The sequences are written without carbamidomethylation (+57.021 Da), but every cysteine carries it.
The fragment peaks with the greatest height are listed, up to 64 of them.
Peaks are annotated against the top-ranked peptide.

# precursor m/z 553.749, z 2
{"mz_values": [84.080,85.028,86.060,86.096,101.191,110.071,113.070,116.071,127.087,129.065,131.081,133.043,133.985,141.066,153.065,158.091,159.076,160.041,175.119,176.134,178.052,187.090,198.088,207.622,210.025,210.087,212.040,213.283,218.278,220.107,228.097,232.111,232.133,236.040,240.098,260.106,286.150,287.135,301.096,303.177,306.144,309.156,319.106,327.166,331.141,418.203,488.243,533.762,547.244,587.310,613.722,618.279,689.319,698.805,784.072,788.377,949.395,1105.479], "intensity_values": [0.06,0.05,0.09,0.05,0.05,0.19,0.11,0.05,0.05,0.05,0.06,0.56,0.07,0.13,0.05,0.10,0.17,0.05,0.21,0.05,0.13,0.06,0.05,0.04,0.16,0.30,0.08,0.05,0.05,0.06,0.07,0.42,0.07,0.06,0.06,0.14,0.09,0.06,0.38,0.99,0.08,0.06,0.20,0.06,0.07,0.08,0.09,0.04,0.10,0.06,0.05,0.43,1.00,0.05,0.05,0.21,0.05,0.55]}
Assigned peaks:
ion	m/z
y6+	689.32
y2+	303.18
imm C(cam)	133.04
y5+	618.28
internal-CV-CO	232.11
b3-H2O+	301.10
y1+	175.12
b3+	319.11
b2+	159.08
internal-CV	260.11
b2-H2O+	141.07
y4+	547.24
y1-NH3+	158.09
y2-NH3+	286.15
y3+	418.20
internal-CVA	331.14
a2+	131.08
Best candidate: GTCVAAEDQR
Assignment confidence: very strong
Alternative assignments: -
Modified residues: only the fixed ones; Elemental formula: C42H71N15O18S; Theoretical neutral mass: 1105.4822 Da; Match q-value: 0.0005; Protein match: Nidogen-1 (Nid1, P10493); Residues whose order the peaks leave open: G1-T2

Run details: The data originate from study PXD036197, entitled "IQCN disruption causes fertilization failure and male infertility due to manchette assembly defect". Sample: Mus musculus. Conditions of this sample: strain: C57BL/6J; material: testis; time: 8 weeks of age; extract: calmodulin immunoprecipitation eluate. The digestion used trypsin. The peptides were measured on Q Exactive HF. Fragment m/z values are singly charged equivalents where a charge could be assigned, and as recorded otherwise.